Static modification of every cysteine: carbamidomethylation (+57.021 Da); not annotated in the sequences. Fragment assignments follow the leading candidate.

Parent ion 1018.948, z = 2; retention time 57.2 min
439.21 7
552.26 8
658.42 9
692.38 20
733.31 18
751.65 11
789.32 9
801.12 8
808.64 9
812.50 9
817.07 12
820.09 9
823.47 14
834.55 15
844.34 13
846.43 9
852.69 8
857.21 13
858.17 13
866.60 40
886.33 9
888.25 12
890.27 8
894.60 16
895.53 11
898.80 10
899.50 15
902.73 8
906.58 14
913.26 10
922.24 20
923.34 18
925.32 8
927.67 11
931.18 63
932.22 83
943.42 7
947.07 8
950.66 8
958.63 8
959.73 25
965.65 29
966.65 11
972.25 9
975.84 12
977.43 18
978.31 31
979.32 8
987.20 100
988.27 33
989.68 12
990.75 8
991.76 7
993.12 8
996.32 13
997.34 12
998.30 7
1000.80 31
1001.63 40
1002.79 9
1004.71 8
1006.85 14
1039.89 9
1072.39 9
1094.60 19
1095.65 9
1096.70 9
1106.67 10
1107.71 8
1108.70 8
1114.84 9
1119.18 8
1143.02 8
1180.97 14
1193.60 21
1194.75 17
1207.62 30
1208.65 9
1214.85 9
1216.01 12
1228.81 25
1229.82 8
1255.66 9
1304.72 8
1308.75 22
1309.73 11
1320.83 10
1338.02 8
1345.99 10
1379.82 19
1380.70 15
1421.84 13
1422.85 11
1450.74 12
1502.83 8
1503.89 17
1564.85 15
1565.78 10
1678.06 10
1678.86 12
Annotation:
ion	m/z
y6	692.38
y7 +M	823.47
y8 +A	894.60
y9 +A	965.65
y10 +E	1094.60
y11 +V	1193.60
y12 +D	1308.75
y13 +A	1379.82
y14 +A	1450.74
y15 +N	1564.85
y16 +L	1678.06
b6	658.42
b8 +AD	844.34
b9 +V	943.42
b16^2+	866.60
b17^2+ +E	931.18
y8 iso1	895.53
y9 iso1	966.65
y10 iso1	1095.65
y11 iso1	1194.75
y12 iso1	1309.73
y13 iso1	1380.70
y15 iso1	1565.78
What it could be: {"M[Oxidation]PDLNAADVEAAMRMVEGT": "90%"}
Modified residues: oxidation on M1
Calculated monoisotopic mass: 2035.9013 Da
Peptide ends: one end was not made by the enzyme

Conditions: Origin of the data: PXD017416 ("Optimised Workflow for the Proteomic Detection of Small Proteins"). The origin of the sample is Bacillus subtilis subsp. subtilis str. 168. Conditions of this sample: strain: 168 trp+; material: cells (intracellular proteins); extract: Lys-C digest; method: LTQ Orbitrap Elite, CID. Fragmentation was done with CID. MS2 resolution: low (0.5 m/z tolerance).